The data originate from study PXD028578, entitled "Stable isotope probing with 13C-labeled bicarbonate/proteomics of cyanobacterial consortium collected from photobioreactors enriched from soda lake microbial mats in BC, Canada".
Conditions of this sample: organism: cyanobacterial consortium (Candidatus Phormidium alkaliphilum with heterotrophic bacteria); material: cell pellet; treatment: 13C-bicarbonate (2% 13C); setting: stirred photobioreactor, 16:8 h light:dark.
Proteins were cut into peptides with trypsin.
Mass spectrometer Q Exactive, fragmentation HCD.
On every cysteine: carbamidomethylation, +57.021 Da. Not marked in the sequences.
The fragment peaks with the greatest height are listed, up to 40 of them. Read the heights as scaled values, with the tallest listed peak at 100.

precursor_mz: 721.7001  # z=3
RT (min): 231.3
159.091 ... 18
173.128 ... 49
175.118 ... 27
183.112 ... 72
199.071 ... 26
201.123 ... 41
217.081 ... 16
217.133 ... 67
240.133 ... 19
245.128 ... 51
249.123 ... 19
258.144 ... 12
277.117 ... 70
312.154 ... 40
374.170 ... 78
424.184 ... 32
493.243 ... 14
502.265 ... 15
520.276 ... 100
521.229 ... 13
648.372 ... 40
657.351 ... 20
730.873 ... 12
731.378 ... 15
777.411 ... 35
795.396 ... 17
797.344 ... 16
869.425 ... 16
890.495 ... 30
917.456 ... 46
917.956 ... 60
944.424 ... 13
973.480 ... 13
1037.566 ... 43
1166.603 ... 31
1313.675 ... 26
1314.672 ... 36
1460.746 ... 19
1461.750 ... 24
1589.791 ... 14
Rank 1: ISEPFEFFEFIEKPFEK - 0.90
Elemental formula: C107H147N19O29; Monoisotopic mass: 2162.0612 Da; Precursor error: +8.0 ppm; Neutral mass: 2162.078 Da; Residues the ladder does not order: I1-S2, P4-F5, P14-K17
Explained peaks: 520.276 (y4) | 648.372 (y5) | 777.411 (y6) | 890.495 (y7) | 1037.566 (y8) | 1166.603 (y9) | 1313.675 (y10) | 1460.746 (y11) | 730.873 (y11(2+)) | 1589.791 (y12) | 795.396 (y12(2+)) | 917.456 (y14(2+)) | 201.123 (b2) | 258.144 (y2-H2O) | 502.265 (y4-H2O) | 183.112 (b2-H2O) | 312.154 (b3-H2O) | 173.128 (a2) | 199.071 (internal-SE-H2O) | 217.081 (internal-SE) | 217.133 (internal-PF-CO) | 245.128 (internal-PF) | 249.123 (internal-FE-CO) | 277.117 (internal-FE) | 374.170 (internal-EPF) | 424.184 (internal-FEF) | 797.344 (internal-PFEFFE) | 731.378 (y11(2+) isotope) | 917.956 (y14(2+) isotope) | 1314.672 (y10 isotope) | 1461.750 (y11 isotope)